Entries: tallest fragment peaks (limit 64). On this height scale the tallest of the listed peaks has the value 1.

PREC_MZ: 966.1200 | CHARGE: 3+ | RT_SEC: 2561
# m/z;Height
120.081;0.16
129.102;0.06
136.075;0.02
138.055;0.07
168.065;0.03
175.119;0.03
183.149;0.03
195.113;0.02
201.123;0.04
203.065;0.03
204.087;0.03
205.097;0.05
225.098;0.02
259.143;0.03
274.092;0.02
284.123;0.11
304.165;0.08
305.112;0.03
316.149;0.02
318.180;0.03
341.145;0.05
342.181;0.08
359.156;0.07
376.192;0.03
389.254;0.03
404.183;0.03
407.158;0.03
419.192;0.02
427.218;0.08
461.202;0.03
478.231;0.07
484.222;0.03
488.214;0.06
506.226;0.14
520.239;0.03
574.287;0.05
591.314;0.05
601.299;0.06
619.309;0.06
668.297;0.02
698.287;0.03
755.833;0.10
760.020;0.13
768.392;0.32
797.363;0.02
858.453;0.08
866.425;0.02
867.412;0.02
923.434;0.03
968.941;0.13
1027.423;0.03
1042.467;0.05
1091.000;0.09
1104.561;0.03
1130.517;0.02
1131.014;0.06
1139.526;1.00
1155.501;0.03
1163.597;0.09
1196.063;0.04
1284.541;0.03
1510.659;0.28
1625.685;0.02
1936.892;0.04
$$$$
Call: SDVGFLPPFPTLDPEEKC(+57.02)QAYESNR, probability 0.99
PTMs: carbamidomethylation on C18
Explained intensity: 71%
From protein: Afamin (AFM, P43652)
Precursor neutral mass: 2895.338 Da
Order taken from the database: S1-D2, V3-G4, P10-L12, P14-E15, Q19-A20, Y21-E22, S23-N24
Peak identities:
- 175.119: y1
- 376.192: y3
- 668.297: y5
- 867.412: y7
- 1027.423: y8
- 1155.501: y9
- 1284.541: y10
- 1510.659: y12
- 755.833: y12++
- 1625.685: y13
- 1936.892: y16
- 968.941: y16++
- 1042.467: y17++
- 1091.000: y18++
- 1139.526: y19++
- 1196.063: y20++
- 203.065: b2
- 359.156: b4
- 506.226: b5
- 619.309: b6
- 1130.517: y19-H2O++
- 1131.014: y19-NH3++
- 284.123: b3-H2O
- 341.145: b4-H2O
- 488.214: b5-H2O
- 601.299: b6-H2O
- 478.231: a5
- 591.314: a6
- 195.113: int(PP)
- 205.097: int(GF)
- 304.165: int(VGF)
- 318.180: int(GFL)
- 342.181: int(PPF)
- 419.192: int(DVGF)
- 427.218: int(PTLD)
- 120.081: imm F
- 136.075: imm Y

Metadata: Organism(s): Homo sapiens. The data were collected using HCD fragmentation.